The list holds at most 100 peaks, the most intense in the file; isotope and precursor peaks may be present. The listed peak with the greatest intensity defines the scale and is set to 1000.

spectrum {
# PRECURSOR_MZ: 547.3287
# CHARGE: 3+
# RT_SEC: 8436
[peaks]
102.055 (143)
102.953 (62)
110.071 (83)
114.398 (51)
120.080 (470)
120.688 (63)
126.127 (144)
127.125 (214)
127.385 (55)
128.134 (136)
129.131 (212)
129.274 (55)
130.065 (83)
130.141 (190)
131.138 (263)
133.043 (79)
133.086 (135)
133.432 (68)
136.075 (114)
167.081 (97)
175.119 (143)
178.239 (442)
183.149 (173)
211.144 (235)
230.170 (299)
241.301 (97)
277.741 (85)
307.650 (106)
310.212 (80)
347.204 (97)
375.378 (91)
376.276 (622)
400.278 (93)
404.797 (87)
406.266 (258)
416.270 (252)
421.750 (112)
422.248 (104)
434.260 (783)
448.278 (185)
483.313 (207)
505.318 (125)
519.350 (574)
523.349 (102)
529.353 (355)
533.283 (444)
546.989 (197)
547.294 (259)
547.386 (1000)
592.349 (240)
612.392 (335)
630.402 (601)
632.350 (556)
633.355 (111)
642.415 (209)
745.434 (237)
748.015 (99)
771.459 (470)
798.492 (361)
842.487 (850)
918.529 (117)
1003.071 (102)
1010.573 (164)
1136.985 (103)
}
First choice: [+229.1629]-VSLTPAPLVWATR
Confidence: very strong, 99%
Modifications: a TMT 6/10/11-plex tag on the N-terminus
Chemical formula: C74[13C]4H127N18[15N]O19
Monoisotopic mass: 1638.9660 Da
Mass error: -1.1 ppm
Explained intensity: 42%
Cleavages seen: 9 of 12
From protein: Ig-like domain-containing protein (TAPBP, A0ABI8ACS0)
Organism: Felis catus
Order taken from the database: V1-S2, P5-A6, A11-T12
Identified fragments:
mz,ion
842.487,y7
630.402,b4
632.350,y5
533.283,y4
798.492,b6
529.353,b3
612.392,b4-H2O
230.170,whole tag
131.138,reporter
416.270,b2
745.434,y6
127.125,reporter
129.131,reporter
130.141,reporter
1010.573,y9
126.127,reporter
175.119,y1
128.134,reporter
421.750,y7²⁺
633.355,y5 M+1
422.248,y7²⁺ M+1
347.204,y3
310.212,int. PLV

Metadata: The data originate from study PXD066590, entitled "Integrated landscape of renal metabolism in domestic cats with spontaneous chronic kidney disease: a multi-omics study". Origin (species): Felis catus. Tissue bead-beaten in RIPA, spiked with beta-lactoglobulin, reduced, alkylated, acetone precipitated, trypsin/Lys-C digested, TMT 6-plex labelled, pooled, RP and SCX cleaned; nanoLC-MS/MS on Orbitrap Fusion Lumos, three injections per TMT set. Sample conditions: material: kidney medulla. Digest: trypsin. Instrument used: Orbitrap Fusion Lumos.